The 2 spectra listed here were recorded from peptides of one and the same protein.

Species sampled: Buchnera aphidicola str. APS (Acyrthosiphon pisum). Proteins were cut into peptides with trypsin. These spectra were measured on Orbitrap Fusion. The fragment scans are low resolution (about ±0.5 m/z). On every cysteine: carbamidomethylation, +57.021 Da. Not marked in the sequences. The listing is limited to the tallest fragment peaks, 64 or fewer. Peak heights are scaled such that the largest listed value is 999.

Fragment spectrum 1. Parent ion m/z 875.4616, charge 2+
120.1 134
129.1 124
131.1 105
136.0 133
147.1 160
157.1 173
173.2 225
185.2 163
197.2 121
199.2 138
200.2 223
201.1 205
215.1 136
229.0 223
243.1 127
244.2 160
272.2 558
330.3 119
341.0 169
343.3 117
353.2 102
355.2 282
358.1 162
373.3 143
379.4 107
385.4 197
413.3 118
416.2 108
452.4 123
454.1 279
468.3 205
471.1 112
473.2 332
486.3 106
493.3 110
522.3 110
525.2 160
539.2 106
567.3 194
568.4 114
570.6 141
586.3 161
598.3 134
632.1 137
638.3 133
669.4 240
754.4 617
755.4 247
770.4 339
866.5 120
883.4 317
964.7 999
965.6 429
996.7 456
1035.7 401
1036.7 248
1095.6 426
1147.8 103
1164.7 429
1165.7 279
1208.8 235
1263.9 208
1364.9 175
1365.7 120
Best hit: ALNNEIVLITCGSAFK [99%]
Fragment ions: 147.1 [y1], 452.4 [y4], 669.4 [y6], 770.4 [y7], 883.4 [y8], 996.7 [y9], 1095.6 [y10], 1208.8 [y11], 185.2 [b2], 413.3 [b4], 754.4 [b7], 129.1 [y1-H2O], 525.2 [b5-NH3], 638.3 [b6-NH3], 157.1 [a2], 866.5 [parent-H2O++], 120.1 [immonium F], 755.4 [b7 isotope]

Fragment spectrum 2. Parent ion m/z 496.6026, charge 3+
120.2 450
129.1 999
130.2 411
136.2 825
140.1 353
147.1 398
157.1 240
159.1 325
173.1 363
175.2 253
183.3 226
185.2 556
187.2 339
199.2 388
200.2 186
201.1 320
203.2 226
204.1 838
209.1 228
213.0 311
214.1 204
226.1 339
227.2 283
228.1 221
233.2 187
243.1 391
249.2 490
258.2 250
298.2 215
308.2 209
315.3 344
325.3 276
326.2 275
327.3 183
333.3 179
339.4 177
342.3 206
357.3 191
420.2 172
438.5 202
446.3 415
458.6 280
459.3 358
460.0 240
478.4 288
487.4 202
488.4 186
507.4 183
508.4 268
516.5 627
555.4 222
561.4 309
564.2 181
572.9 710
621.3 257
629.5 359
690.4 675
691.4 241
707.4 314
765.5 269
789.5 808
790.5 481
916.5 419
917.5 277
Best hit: ETILNKVEDIEGK [99%]
Fragment ions: 147.1 [y1], 204.1 [y2], 333.3 [y3], 446.3 [y4], 561.4 [y5], 690.4 [y6], 789.5 [y7], 459.3 [y8++], 516.5 [y9++], 572.9 [y10++], 629.5 [y11++], 420.2 [y11+++], 129.1 [y1-H2O], 203.2 [a2], 691.4 [y6 isotope], 790.5 [y7 isotope]

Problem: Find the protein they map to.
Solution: Elongation factor G (fusA, P57593).

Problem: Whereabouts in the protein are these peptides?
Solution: ALNNEIVLITCGSAFK (256-271), ETILNKVEDIEGK (492-504).

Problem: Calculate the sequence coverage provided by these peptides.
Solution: 29/702 residues (4%).